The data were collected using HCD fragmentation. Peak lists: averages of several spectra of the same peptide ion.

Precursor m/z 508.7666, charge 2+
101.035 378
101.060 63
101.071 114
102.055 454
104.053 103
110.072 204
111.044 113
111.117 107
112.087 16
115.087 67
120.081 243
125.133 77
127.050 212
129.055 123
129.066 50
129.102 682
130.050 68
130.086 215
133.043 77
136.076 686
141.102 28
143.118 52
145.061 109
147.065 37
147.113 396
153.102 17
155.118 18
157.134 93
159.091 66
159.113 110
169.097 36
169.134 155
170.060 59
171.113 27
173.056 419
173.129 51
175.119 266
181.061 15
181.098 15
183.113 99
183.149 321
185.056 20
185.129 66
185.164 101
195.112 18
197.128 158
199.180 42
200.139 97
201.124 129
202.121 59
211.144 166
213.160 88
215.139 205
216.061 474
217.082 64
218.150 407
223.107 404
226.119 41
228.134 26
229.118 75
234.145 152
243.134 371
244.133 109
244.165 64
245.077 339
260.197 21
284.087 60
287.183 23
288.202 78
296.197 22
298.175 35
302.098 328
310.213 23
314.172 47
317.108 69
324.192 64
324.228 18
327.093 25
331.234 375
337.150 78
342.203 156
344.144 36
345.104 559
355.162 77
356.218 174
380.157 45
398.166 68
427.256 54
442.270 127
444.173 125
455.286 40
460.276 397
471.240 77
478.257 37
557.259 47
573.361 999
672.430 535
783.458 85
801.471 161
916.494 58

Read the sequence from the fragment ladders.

The precursor ion (m/z 508.7666, charge 2+) has a neutral mass of 1015.519 Da.

For the y series, read from the C-terminus and start from water plus a proton (19.018):
y1 147.113: +128.095 = K
y2 218.150: +71.037 = A
y3 331.234: +113.084 = L/I
y4 460.276: +129.042 = E
y5 573.361: +113.085 = L/I
y6 672.430: +99.069 = V
y7 801.471: +129.041 = E
y8 916.494: +115.023 = D
MH+ minus the last y ion: 100.03 = G with the terminal +43.01

b series, read from the N-terminus, beginning at a proton (1.007):
b1 101.035: +100.028 = G with the terminal +43.01
b2 216.061: +115.026 = D
b3 345.104: +129.043 = E
b4 444.173: +99.069 = V
b5 557.259: +113.086 = L/I

Matched to [Carbamyl]-GDEVIELAK, 1015.519 Da calc. The ladders do not distinguish L from I.

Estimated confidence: confident
Interpreted peaks:
| m/z | ion |
|---|---|
| 147.113 | y1 |
| 218.150 | y2 |
| 331.234 | y3 |
| 460.276 | y4 |
| 573.361 | y5 |
| 287.183 | y5 2+ |
| 672.430 | y6 |
| 801.471 | y7 |
| 916.494 | y8 |
| 101.035 | b1 |
| 216.061 | b2 |
| 345.104 | b3 |
| 444.173 | b4 |
| 557.259 | b5 |
| 129.102 | y1-H2O |
| 130.086 | y1-NH3 |
| 200.139 | y2-H2O |
| 201.124 | y2-NH3 |
| 442.270 | y4-H2O |
| 783.458 | y7-H2O |
| 327.093 | b3-H2O |
| 317.108 | a3 |
| 314.172 | int. ELA |
| 324.192 | int. EVI-H2O |
| 342.203 | int. EVI |
| 344.144 | int. DEV |
| 356.218 | int. IEL |
| 427.256 | int. IELA |
| 455.286 | int. VIEL |
| 471.240 | int. EVIE |
| 102.055 | E immonium |